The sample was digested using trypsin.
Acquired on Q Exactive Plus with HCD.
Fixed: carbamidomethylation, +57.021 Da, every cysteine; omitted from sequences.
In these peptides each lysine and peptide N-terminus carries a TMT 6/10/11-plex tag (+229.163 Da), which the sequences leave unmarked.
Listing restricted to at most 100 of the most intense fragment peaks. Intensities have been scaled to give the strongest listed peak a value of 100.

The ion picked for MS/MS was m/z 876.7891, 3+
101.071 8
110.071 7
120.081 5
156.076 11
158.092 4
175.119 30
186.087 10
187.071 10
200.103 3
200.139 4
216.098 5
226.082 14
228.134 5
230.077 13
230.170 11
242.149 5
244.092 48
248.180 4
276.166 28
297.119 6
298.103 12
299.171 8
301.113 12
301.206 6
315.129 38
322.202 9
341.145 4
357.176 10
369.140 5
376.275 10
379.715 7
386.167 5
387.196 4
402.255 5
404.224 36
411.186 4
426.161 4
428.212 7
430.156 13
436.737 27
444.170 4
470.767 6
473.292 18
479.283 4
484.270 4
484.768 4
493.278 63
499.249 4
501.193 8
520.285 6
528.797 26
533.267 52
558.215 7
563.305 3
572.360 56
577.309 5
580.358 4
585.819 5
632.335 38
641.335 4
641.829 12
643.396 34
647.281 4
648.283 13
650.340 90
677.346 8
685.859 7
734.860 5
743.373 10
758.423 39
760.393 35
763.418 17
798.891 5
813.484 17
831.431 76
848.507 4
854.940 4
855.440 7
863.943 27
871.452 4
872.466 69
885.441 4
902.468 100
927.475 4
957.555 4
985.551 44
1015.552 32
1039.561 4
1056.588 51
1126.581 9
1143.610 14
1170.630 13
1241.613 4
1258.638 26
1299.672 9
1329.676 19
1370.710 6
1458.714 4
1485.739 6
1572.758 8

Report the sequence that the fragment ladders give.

Precursor m/z 876.7891, charge 3+, neutral mass 2627.345 Da.

y ladder, read from the C-terminal end, beginning with water plus a proton (19.018):
y1 175.119: +156.101 = R
y2 276.166: +101.047 = T
y3 404.224: +128.058 = Q
y4 533.267: +129.043 = E
y5 632.335: +99.068 = V
y6 760.393: +128.058 = Q
y7 831.431: +71.038 = A
y8 902.468: +71.037 = A
y9 1015.552: +113.084 = L/I
y10 1143.610: +128.058 = Q
y11 1258.638: +115.028 = D
y12 1329.676: +71.038 = A
y13 1458.714: +129.038 = E
y14 1572.758: +114.044 = N
Remaining mass between the last y ion and MH+: 1055.59 = an unassigned stretch

With a proton (1.007) as the starting point, the b ladder from the N-terminus reads:
b1 301.206: +300.199 = A with the terminal +229.16
b2 402.255: +101.049 = T
b3 473.292: +71.037 = A
b4 572.360: +99.068 = V
b5 643.396: +71.036 = A
b6 758.423: +115.027 = D
b7 872.466: +114.043 = N
b8 985.551: +113.085 = L/I
b9 1056.588: +71.037 = A
b10 1170.630: +114.042 = N
b11 1299.672: +129.042 = E
b12 1370.710: +71.038 = A
b13 1485.739: +115.029 = D

The spectrum is assigned to ATAVADNLANEADQLAAQVEQTR, calculated mass 2627.335 Da. Telling L from I takes more than these masses.

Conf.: 0.99
Explained peaks: {"y(1) +R": 175.119, "y(2) +T": 276.166, "y(3) +Q": 404.224, "y(4) +E": 533.267, "y(5) +V": 632.335, "y(6) +Q": 760.393, "y(7) +A": 831.431, "y(8) +A": 902.468, "y(9) +L": 1015.552, "y(10) +Q": 1143.610, "y(11) +D": 1258.638, "y(12) +A": 1329.676, "y(13) +E": 1458.714, "y(14) +N": 1572.758, "b(1) +A": 301.206, "b(2) +T": 402.255, "b(3) +A": 473.292, "b(4) +V": 572.360, "b(5) +A": 643.396, "b(6) +D": 758.423, "b(7) +N": 872.466, "b(8) +L": 985.551, "b(9) +A": 1056.588, "b(10) +N": 1170.630, "b(11) +E": 1299.672, "b(12) +A": 1370.710, "b(13) +D": 1485.739, "y(1)-17": 158.092, "y(3)-17": 387.196, "y(6)-17": 743.373, "y(8)-17": 885.441, "y(10)-17": 1126.581, "y(10)-18(2+)": 563.305, "y(11)-17": 1241.613, "b(7)-17": 855.440, "b(9)-17": 1039.561, "a(8)": 957.555, "internal AN": 186.087, "internal AD": 187.071, "internal AQ": 200.103, "internal NL-28": 200.139, "internal NE-28": 216.098, "internal NE-18": 226.082, "internal NL": 228.134, "internal DN": 230.077, "internal QL": 242.149, "internal NE": 244.092, "internal ANE-18": 297.119, "internal NLA": 299.171, "internal ADN": 301.113, "internal ANE": 315.129, "internal DQL": 357.176, "internal ANEA": 386.167, "internal LANE": 428.212, "internal NEAD": 430.156, "internal EADQ": 444.170, "Imm-Q": 101.071, "cleaved tag": 230.170}